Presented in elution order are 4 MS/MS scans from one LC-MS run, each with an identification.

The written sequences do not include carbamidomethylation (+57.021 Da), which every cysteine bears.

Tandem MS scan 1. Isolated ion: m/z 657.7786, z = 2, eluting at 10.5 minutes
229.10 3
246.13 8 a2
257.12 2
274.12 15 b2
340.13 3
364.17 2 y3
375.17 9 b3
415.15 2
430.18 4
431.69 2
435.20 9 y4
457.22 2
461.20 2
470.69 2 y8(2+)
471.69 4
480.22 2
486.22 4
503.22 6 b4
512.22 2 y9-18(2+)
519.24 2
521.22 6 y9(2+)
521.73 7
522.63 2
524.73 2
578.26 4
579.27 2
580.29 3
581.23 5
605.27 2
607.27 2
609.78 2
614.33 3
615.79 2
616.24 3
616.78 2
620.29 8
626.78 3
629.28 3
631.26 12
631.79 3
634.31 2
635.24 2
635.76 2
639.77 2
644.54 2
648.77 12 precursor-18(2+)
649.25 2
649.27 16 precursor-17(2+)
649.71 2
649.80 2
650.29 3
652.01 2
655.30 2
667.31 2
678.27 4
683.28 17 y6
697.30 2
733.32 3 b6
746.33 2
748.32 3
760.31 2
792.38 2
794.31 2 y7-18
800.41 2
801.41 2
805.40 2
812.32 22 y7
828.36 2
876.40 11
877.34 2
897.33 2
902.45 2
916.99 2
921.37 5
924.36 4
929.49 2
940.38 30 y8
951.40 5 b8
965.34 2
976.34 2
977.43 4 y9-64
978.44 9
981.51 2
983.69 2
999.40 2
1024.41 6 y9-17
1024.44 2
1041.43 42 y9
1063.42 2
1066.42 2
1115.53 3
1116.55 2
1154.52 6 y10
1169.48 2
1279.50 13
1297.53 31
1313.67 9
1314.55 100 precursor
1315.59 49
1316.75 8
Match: CLTQETM[Oxidation]ACGK
Estimated confidence: firm
Observed mass: 1313.543 Da

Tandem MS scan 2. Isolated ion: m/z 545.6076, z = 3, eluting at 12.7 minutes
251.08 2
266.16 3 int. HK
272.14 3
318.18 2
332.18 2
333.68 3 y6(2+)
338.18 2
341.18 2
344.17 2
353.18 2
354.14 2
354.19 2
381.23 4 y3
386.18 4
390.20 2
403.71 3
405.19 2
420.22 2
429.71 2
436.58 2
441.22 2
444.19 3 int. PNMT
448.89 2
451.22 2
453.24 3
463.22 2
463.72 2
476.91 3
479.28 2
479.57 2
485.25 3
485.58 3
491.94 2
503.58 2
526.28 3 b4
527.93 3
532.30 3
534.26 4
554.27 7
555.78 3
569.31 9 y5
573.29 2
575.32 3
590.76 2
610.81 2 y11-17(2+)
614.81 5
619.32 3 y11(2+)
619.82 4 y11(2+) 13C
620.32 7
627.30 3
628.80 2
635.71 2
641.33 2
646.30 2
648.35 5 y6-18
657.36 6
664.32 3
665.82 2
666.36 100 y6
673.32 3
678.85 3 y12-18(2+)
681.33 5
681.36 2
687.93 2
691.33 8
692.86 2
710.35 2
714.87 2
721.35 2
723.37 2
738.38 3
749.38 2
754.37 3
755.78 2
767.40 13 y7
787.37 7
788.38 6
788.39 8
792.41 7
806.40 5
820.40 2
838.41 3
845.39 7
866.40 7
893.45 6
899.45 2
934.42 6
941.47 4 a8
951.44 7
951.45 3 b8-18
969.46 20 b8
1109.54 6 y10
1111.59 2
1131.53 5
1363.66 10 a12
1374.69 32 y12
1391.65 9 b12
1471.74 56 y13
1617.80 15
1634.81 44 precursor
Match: YPHKPNMTPSTHPK
Estimated confidence: firm
Observed mass: 1633.801 Da

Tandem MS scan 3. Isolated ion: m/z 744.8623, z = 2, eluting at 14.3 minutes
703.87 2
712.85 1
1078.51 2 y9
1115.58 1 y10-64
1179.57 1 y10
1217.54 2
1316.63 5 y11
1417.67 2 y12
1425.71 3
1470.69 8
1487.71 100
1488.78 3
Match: ATHTAEDTVQM[Oxidation]IR
Estimated confidence: good
Observed mass: 1487.710 Da

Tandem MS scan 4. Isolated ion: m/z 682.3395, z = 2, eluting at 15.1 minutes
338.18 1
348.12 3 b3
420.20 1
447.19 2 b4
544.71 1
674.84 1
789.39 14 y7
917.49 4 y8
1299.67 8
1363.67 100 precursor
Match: M[Oxidation]EAVKPATDMVR
Estimated confidence: good
Observed mass: 1362.664 Da

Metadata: Recorded for this sample: organism: Oncorhynchus mykiss. Digestion protease: trypsin. Acquired on timsTOF Pro.